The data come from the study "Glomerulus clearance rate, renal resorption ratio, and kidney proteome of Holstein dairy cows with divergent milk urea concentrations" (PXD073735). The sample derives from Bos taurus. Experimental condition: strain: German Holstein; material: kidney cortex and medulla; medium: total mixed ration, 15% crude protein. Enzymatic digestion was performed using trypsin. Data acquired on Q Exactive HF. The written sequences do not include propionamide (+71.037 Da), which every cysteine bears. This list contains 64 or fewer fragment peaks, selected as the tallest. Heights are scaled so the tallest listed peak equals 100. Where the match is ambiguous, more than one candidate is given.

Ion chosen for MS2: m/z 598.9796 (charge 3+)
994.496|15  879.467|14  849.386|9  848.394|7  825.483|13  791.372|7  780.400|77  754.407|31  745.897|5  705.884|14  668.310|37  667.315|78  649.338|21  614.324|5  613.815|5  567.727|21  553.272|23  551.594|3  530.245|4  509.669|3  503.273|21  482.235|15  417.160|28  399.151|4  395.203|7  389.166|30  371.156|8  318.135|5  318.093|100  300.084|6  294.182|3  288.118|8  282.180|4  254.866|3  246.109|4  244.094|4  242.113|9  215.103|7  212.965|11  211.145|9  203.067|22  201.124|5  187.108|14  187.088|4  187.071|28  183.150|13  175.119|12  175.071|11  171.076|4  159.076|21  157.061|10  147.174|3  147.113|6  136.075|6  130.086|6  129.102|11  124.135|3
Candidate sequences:
1. DATPLANEASPKPEQVK (very high)
Chemical formula: C77H127N21O28 | Backbone bonds with an ion: 8 of 16 | Protein match: Solute carrier family 7 member 7 (SLC7A7, A0A3Q1LXY7) | Protein positions: 48-64 | Observed mass: 1793.917 Da
Labelled peaks:
m/z 129.102: y1-H2O
m/z 130.086: y1-NH3
m/z 147.113: y1
m/z 159.076: a2
m/z 187.071: b2
m/z 282.180: int. PLA
m/z 288.118: b3
m/z 503.273: y4
m/z 613.815: y11^2
m/z 649.338: y12^2
m/z 705.884: y13^2
m/z 745.897: y14-NH3^2
m/z 754.407: y14^2
m/z 825.483: y7
Looks chimeric with: SDDVINASGYR (2+, m/z 598.78): y1 175.119, b2 203.067, b3 318.093, y3 395.203, b4 417.160, y4 482.235, b5 530.245, y5 553.272, y6 667.315, y7 780.400, y8 879.467, y9 994.496